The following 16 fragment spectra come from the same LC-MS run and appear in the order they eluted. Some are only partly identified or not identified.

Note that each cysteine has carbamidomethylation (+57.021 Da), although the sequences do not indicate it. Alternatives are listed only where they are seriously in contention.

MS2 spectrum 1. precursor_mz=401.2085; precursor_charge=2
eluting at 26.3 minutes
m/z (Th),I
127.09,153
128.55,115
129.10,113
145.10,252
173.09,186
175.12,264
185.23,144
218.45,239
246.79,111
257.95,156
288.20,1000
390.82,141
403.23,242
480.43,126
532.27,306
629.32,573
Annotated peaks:
175.12 → y1 +R
288.20 → y2 +L
403.23 → y3 +D
532.27 → y4 +E
629.32 → y5 +P
173.09 → b2 +AT
145.10 → a2
Sequence: ATPEDLR
Conf.: almost certain, 99%
Runners-up: none
Calculated mass: 800.4028 Da
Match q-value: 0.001
Protein: Acetyl-CoA carboxylase (CUT6, A0A9P8NP38)
Peptide ends: one end was not made by the enzyme

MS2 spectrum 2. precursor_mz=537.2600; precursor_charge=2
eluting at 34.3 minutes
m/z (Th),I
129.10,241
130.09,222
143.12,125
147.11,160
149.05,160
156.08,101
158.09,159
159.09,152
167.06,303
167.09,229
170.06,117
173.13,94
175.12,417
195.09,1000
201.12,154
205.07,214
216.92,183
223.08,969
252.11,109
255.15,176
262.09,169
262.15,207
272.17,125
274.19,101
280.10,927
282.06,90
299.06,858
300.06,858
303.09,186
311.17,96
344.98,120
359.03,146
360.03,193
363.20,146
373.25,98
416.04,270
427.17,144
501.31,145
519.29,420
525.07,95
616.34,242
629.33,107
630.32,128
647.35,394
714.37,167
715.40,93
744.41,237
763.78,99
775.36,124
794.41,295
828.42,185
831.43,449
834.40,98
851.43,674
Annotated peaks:
175.12 → y1 +R
262.15 → y2 +S
363.20 → y3 +T
519.29 → y5 +GV
647.35 → y6 +Q
794.41 → y7 +F
851.43 → y8 +G
223.08 → b2 +(fo)-GH
280.10 → b3 +G
427.17 → b4 +F
158.09 → y1-NH3
629.33 → y6-H2O
630.32 → y6-NH3
834.40 → y8-NH3
205.07 → b2-H2O
262.09 → b3-H2O
195.09 → a2
252.11 → a3
173.13 → int(VT-CO)
201.12 → int(VT)
Sequence: (fo)-GHGFQGVTSR
Conf.: highly likely, 90%
Runners-up: none
Calculated mass: 1072.5050 Da
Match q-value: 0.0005
Protein: Large ribosomal subunit protein uL3 (rpl3, Q8NKF4)

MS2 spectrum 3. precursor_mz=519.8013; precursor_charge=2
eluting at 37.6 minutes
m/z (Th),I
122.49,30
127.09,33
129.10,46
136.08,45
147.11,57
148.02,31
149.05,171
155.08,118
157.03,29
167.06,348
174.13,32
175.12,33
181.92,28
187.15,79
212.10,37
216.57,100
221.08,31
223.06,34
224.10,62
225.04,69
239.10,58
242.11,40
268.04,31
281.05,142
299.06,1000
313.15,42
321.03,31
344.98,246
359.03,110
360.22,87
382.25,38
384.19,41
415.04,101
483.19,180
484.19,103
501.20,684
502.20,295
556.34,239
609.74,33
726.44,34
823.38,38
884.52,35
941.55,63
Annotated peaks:
147.11 → y1 +K
360.22 → y4 +GGV
556.34 → y6 +PV
884.52 → y10
155.08 → b2 +PG
242.11 → b3 +S
313.15 → b4 +A
384.19 → b5 +A
129.10 → y1-H2O
224.10 → b3-H2O
127.09 → a2
Sequence: PGSAAVPVGGVK
Conf.: almost certain, 99%
Runners-up: none
Calculated mass: 1037.5869 Da
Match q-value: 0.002
Protein: Uncharacterized protein (KXV57_001932, A0A229WG61)

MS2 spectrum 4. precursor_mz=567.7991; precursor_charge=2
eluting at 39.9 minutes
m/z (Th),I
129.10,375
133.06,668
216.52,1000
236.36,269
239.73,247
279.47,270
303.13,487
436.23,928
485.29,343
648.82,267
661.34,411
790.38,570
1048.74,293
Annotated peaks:
133.06 → y1 +N
436.23 → b4
661.34 → b6 +PQ
790.38 → b7 +E
Sequence: HQGLPQEVLN
Conf.: highly likely, 90%
Runners-up: none
Calculated mass: 1133.5829 Da
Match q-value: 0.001
Protein: Alpha-S1-casein (CSN1S1, P02662)
Peptide ends: one end was not made by the enzyme

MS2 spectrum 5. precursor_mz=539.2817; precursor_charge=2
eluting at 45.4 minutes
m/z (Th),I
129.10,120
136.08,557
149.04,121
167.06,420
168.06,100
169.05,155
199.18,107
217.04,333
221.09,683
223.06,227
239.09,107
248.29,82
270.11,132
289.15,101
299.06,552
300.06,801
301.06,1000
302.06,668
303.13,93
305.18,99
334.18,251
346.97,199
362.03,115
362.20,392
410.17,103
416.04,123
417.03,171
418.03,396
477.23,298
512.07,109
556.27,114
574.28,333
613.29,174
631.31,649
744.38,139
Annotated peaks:
305.18 → y3 +TGK
362.20 → y4 +G
477.23 → y5 +N(deam)
574.28 → y6 +P
631.31 → y7 +G
744.38 → y8 +L
221.09 → b2 +YG
334.18 → b3 +L
129.10 → y1-H2O
556.27 → y6-H2O
613.29 → y7-H2O
270.11 → int(GPN(deam))
136.08 → imm Y
Sequence: YGLLGPN(deam)GTGK
Conf.: almost certain, 98%
Runners-up: none
Calculated mass: 1076.5502 Da
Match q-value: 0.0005

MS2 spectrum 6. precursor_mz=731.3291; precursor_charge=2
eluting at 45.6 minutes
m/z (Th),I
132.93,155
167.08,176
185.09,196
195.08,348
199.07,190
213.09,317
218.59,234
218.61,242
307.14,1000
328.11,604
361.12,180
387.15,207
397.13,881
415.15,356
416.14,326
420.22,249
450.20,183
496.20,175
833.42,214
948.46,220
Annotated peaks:
307.14 → y2 +CK
420.22 → y3 +I
833.42 → y7
948.46 → y8 +D
213.09 → b2 +(+26)-EG
328.11 → b3 +D
415.15 → b4 +S
195.08 → b2-H2O
397.13 → b4-H2O
496.20 → b5-H2O
185.09 → a2
387.15 → a4
416.14 → int(DGQD)
Sequence: (+26)-EGDSVDGQDLICK
Conf.: highly likely, 90%
Runners-up: none
Calculated mass: 1460.6453 Da
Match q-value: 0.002
Protein: Pyruvate carboxylase (KXV57_001557, A0A8H4IDC9)

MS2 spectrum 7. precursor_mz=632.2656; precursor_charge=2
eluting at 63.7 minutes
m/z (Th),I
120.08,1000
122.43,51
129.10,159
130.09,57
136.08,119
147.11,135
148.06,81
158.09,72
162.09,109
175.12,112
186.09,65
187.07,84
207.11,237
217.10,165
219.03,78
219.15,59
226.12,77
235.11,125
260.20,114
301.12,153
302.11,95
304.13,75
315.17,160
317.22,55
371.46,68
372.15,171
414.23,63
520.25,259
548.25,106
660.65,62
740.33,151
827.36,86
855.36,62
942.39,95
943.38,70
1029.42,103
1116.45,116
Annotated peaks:
175.12 → y1 +R
520.25 → y6
740.33 → y8 +GY
827.36 → y9 +S
942.39 → y10 +S(fo)
1029.42 → y11 +S
1116.45 → y12 +S
235.11 → b2 +FS
158.09 → y1-NH3
217.10 → b2-H2O
304.13 → b3-H2O
207.11 → a2
120.08 → imm F
136.08 → imm Y
Sequence: FSSS(fo)SGYGGGSSR
Conf.: about even, 45%
Runners-up: FSSSS(fo)GYGGGSSR, about even, 40%
Protein: Keratin, type I cytoskeletal 9 (KRT9, P35527)

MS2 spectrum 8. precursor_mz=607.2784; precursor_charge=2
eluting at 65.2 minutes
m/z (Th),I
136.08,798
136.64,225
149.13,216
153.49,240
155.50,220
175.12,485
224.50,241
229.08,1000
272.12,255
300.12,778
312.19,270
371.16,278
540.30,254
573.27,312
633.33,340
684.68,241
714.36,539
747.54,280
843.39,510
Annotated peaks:
175.12 → y1 +R
714.36 → y6
843.39 → y7 +E
229.08 → b2 +(fo)-EA
300.12 → b3 +A
371.16 → b4 +A
272.12 → a3
136.08 → imm Y
Sequence: (fo)-EAAAEAAYYAR
Conf.: highly likely, 90%
Runners-up: none
Calculated mass: 1212.5411 Da
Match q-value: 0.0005
Protein: MIF4G domain-containing protein (KXV57_001192, A0A9P8NMX2)

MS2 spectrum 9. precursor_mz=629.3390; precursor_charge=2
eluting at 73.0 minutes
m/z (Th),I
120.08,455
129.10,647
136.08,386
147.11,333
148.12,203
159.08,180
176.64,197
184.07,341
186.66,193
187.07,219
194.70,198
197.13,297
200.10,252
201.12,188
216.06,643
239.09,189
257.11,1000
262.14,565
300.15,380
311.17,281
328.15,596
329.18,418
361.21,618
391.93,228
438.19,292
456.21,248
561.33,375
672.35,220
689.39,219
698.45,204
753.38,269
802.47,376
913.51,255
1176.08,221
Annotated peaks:
147.11 → y1 +K
262.14 → y2 +D
361.21 → y3 +V
561.33 → y5 +SI
689.39 → y6 +Q
802.47 → y7 +L
257.11 → b2 +(fo)-LD
328.15 → b3 +A
456.21 → b4 +Q
129.10 → y1-H2O
672.35 → y6-NH3
438.19 → b4-H2O
300.15 → a3
159.08 → int(DA-CO)
187.07 → int(DA)
200.10 → int(AQ)
201.12 → int(SI)
311.17 → int(LQS-H2O)
329.18 → int(LQS)
Sequence: (fo)-LDAQLQSIVDK
Conf.: highly likely, 90%
Runners-up: none
Calculated mass: 1256.6612 Da
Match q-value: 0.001
Protein: Acetyl-CoA carboxylase (CUT6, A0A9P8NP38)

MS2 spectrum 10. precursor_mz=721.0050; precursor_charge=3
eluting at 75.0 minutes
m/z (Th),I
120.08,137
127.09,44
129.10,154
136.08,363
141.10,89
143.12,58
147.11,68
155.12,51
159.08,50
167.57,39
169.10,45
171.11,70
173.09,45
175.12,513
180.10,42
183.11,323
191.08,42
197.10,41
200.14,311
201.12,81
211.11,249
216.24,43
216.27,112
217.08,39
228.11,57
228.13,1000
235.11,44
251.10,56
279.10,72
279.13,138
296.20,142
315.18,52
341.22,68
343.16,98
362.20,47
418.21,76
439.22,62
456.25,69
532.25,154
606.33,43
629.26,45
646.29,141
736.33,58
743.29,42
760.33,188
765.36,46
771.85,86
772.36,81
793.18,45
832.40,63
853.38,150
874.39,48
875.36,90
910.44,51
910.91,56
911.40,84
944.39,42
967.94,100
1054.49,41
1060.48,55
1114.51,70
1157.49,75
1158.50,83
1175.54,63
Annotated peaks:
175.12 → y1 +R
418.21 → y3 +QD
532.25 → y4 +N
646.29 → y5 +N
760.33 → y6 +N
875.36 → y7 +N(deam)
1157.49 → y10 +PAN
736.33 → y13++ +TGR
771.85 → y14++ +A
853.38 → y15++ +Y
910.91 → y16++ +D
228.13 → b2 +IN
341.22 → b3 +L
456.25 → b4 +D
629.26 → y5-NH3
211.11 → b2-NH3
439.22 → b4-NH3
200.14 → a2
141.10 → int(PA-CO)
159.08 → int(TG)
169.10 → int(PA)
173.09 → int(AT)
235.11 → int(YA)
251.10 → int(DY-CO)
279.10 → int(DY)
315.18 → int(TGR)
343.16 → int(NLD)
136.08 → imm Y
911.40 → y16++ isotope
1158.50 → y10 isotope
Sequence: INLDYATGRPANN(deam)NNNQDR
Conf.: more likely than not, 80%
Runners-up: INLDYATGRPAN(deam)NNNNQDR, less likely, 15%
Protein: RRM domain-containing protein (KXV57_002682, A0A9P8NPC4)

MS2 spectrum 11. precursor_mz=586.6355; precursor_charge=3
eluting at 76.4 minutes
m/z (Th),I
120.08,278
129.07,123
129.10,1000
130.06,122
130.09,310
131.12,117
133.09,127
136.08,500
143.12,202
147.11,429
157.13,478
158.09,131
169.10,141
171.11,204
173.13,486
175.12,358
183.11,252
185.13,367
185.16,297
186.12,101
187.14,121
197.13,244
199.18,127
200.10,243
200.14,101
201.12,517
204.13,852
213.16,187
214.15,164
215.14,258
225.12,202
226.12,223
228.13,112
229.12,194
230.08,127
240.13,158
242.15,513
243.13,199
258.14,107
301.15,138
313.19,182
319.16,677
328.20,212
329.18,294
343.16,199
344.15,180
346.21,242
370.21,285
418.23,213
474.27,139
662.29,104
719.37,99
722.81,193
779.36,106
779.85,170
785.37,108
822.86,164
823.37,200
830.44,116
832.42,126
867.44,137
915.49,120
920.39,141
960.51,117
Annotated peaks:
147.11 → y1 +K
204.13 → y2 +G
319.16 → y3 +N(deam)
418.23 → y4 +V
662.29 → y6 +DE
920.39 → y8 +EE
185.13 → b2 +LA
313.19 → b3 +Q
129.10 → y1-H2O
130.09 → y1-NH3
186.12 → y2-H2O
301.15 → y3-H2O
157.13 → a2
344.15 → int(DEV)
370.21 → int(AQLG)
Sequence: LAQLGLNKEEDEVN(deam)GK
Conf.: almost certain, 99%
Runners-up: none
Calculated mass: 1756.8843 Da
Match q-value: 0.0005
Protein: Protein transport protein sec31 (sec31, Q4X0M4)

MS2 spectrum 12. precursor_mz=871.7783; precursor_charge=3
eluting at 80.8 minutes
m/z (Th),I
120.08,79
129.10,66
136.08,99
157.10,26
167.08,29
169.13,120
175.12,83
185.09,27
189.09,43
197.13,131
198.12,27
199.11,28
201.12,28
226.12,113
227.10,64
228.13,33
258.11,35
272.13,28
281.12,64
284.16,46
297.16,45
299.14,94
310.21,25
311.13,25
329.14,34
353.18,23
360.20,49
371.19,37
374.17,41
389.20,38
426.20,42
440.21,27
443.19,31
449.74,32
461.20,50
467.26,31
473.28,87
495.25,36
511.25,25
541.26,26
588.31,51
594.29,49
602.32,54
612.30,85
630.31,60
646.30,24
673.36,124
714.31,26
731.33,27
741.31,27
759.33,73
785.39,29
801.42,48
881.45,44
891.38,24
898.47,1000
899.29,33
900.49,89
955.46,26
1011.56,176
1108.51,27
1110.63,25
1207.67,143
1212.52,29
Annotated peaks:
473.28 → y5
602.32 → y6 +E
673.36 → y7 +A
801.42 → y8 +Q
898.47 → y9 +P
1011.56 → y10 +I
1110.63 → y11 +V
1207.67 → y12 +P
189.09 → b2 +TS
389.20 → b4 +LS
1108.51 → b11
272.13 → y3-NH3
881.45 → y9-NH3
284.16 → b3-H2O
371.19 → b4-H2O
630.31 → b7-H2O
169.13 → int(PV-CO)
185.09 → int(SP)
197.13 → int(PV)
198.12 → int(PQ-CO)
226.12 → int(PQ)
297.16 → int(PQA)
120.08 → imm F
Sequence: TSLSSTAPEFSPSNPVIPQAEIANVG
Conf.: highly likely, 90%
Runners-up: none
Calculated mass: 2612.2970 Da
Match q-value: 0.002
Protein: Uncharacterized protein (KXV57_008776, A0A8H4HK76)
Peptide ends: one end was not made by the enzyme

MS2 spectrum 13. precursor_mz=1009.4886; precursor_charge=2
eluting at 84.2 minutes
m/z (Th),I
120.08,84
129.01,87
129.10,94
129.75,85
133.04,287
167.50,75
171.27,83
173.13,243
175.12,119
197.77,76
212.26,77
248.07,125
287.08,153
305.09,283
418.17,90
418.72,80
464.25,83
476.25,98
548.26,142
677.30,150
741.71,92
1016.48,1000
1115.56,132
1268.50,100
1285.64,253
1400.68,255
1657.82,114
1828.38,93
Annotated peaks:
175.12 → y1 +R
548.26 → y4 +MQN
677.30 → y5 +E
1016.48 → y8 +PLE
1115.56 → y9 +V
1285.64 → y11 +GL
1400.68 → y12 +N(deam)
1657.82 → y15 +SGL
173.13 → a2
248.07 → int(CS)
287.08 → int(CSG-H2O)
305.09 → int(CSG)
418.17 → int(CSGL)
133.04 → imm C(cam)
Sequence: TVCSGLN(deam)GLVPLEEMQNR
Conf.: highly likely, 90%
Runners-up: none
Calculated mass: 2016.9609 Da
Protein: tRNA-binding domain-containing protein (KXV57_007926, A0A9P8ST30)

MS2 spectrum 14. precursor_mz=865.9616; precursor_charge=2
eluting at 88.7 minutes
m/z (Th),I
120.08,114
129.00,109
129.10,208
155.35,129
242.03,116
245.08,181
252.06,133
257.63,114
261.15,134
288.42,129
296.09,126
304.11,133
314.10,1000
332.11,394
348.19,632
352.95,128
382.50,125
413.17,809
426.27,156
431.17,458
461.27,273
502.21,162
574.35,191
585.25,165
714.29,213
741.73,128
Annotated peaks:
261.15 → y2 +NK
348.19 → y3 +S
461.27 → y4 +I
574.35 → y5 +L
245.08 → b2 +(fo)-TD
332.11 → b3 +S
431.17 → b4 +V
502.21 → b5 +A
129.10 → y1-H2O
314.10 → b3-H2O
413.17 → b4-H2O
585.25 → b6-H2O
714.29 → b7-H2O
304.11 → a3
426.27 → int(IAQL)
Sequence: (fo)-TDSVATEIAQLLISNK
Conf.: highly likely, 90%
Runners-up: none
Calculated mass: 1729.9098 Da
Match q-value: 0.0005
Protein: Acetyl-CoA carboxylase (CUT6, A0A9P8NP38)

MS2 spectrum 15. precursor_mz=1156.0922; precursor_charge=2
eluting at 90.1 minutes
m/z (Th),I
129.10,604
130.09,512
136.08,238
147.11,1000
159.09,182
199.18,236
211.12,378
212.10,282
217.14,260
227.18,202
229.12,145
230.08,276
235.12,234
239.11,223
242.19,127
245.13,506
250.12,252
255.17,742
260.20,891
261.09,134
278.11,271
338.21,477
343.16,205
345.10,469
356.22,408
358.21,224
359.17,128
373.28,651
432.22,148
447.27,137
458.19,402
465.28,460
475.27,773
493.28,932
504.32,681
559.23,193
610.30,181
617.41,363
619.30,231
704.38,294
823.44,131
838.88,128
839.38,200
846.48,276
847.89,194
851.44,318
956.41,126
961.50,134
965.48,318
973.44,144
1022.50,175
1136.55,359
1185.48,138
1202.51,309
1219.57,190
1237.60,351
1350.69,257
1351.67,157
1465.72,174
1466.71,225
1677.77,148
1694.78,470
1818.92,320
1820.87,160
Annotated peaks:
147.11 → y1 +K
260.20 → y2 +I
373.28 → y3 +L
504.32 → y4 +M
617.41 → y5 +I
846.48 → y7 +ND
961.50 → y8 +D
1818.92 → y16
255.17 → b2 +(fo)-II
356.22 → b3 +T
493.28 → b4 +H
704.38 → b6 +PN
851.44 → b7 +F
965.48 → b8 +N
1022.50 → b9 +G
1136.55 → b10 +N
1237.60 → b11 +T
619.30 → b11++
1350.69 → b12 +L
1465.72 → b13 +D
1694.78 → b15 +ND
847.89 → b15++
129.10 → y1-H2O
130.09 → y1-NH3
242.19 → y2-H2O
338.21 → b3-H2O
475.27 → b4-H2O
610.30 → b11-H2O++
838.88 → b15-H2O++
839.38 → b15-NH3++
227.18 → a2
465.28 → a4
211.12 → int(TH-CO)
212.10 → int(PN)
217.14 → int(IM-CO)
229.12 → int(LD)
230.08 → int(DN)
235.12 → int(HP)
239.11 → int(TH)
245.13 → int(IM)
343.16 → int(LDN)
345.10 → int(DND)
358.21 → int(IML)
359.17 → int(PNF)
458.19 → int(LDND)
1466.71 → b13 isotope
Sequence: (fo)-IITHPNFNGNTLDNDIMLIK
Conf.: more likely than not, 65%
Runners-up: IIT(fo)HPNFNGNTLDNDIMLIK, less likely, 5%

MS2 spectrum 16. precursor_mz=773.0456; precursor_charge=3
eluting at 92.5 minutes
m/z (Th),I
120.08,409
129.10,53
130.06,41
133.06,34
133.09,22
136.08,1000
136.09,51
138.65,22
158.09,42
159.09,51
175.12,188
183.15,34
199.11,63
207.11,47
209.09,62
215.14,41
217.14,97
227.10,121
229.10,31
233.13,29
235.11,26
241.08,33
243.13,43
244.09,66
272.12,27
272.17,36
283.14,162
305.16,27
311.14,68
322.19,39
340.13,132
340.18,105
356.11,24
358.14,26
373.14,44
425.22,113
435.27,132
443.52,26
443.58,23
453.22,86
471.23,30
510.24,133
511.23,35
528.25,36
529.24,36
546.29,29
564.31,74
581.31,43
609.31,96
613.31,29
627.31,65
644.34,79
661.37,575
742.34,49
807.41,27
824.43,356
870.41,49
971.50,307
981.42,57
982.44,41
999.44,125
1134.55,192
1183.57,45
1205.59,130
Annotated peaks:
175.12 → y1 +R
322.19 → y2 +F
435.27 → y3 +L
564.31 → y4 +E
661.37 → y5 +P
824.43 → y6 +Y
971.50 → y7 +F
1134.55 → y8 +Y
1205.59 → y9 +A
227.10 → b2 +EP
358.14 → b3 +M
471.23 → b4 +I
528.25 → b5 +G
627.31 → b6 +V
742.34 → b7 +N(deam)
870.41 → b8 +Q
999.44 → b9 +E
1183.57 → b11 +LA
158.09 → y1-NH3
305.16 → y2-NH3
644.34 → y5-NH3
807.41 → y6-NH3
209.09 → b2-H2O
340.13 → b3-H2O
453.22 → b4-H2O
510.24 → b5-H2O
609.31 → b6-H2O
981.42 → b9-H2O
199.11 → a2
207.11 → int(AY-CO)
215.14 → int(EL-CO)
229.10 → int(PM)
235.11 → int(AY)
243.13 → int(EL)
244.09 → int(N(deam)Q)
272.12 → int(GVN(deam))
283.14 → int(YF-CO)
311.14 → int(YF)
373.14 → int(N(deam)QE)
120.08 → imm F
136.08 → imm Y
Sequence: EPMIGVN(deam)QELAYFYPELFR
Conf.: highly likely, 95%
Runners-up: none
Calculated mass: 2316.1137 Da
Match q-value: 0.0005
Protein: Alpha-S1-casein (CSN1S1, P02662)

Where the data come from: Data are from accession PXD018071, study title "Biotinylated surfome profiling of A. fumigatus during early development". The sample under study is from Aspergillus fumigatus CEA10. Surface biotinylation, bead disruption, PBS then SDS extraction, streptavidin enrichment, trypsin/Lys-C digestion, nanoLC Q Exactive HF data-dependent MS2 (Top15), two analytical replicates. Sample details: strain: CEA10; extract: SDS buffer extract. Digestion enzyme: trypsin. MS/MS acquired on Q Exactive HF.